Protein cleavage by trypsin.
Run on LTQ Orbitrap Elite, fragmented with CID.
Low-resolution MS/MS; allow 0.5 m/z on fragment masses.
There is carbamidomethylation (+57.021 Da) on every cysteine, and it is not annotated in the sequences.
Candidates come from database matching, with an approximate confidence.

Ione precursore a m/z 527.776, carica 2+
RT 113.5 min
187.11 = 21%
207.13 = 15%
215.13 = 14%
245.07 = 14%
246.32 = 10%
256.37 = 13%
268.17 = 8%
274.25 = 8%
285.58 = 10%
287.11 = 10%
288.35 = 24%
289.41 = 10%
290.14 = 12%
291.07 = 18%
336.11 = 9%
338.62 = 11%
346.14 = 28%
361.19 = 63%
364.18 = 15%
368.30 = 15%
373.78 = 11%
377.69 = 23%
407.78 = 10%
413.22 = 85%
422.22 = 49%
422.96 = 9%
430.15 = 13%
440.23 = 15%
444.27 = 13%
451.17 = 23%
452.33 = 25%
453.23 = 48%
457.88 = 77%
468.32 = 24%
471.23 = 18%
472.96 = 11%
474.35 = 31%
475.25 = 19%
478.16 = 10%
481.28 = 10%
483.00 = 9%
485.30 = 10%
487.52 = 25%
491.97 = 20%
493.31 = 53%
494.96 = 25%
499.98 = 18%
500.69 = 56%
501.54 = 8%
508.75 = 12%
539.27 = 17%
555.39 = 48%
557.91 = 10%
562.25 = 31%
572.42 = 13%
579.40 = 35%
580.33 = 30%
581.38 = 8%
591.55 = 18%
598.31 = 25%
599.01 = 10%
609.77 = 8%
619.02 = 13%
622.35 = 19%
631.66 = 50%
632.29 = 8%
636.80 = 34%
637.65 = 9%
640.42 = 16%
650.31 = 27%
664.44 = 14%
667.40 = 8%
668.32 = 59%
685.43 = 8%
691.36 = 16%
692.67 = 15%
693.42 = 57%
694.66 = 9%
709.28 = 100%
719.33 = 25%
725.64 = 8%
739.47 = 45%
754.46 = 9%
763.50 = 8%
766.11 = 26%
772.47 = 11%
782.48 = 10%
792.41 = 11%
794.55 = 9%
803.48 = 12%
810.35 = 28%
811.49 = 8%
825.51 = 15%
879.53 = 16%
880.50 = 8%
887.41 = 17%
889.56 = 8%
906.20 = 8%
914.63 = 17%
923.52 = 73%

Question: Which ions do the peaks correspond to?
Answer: a2 207.13; b3 336.11; y3 346.14; y4 493.31; b5 562.25; y5 622.35; b6 709.28; y6 719.33; b7 810.35; b7 M+1 811.49; b8 923.52

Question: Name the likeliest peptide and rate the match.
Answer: FSTPEFTIL
Match probability: 0.99

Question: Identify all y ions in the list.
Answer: y3, y4, y5 and y6.

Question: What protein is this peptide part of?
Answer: Apolipoprotein B-100 (APOB, P04114), residues 2645 to 2653.

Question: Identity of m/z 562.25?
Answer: The ion at m/z 562.25 is b5, corresponding to the first 5 residues (FSTPE), charge 1+.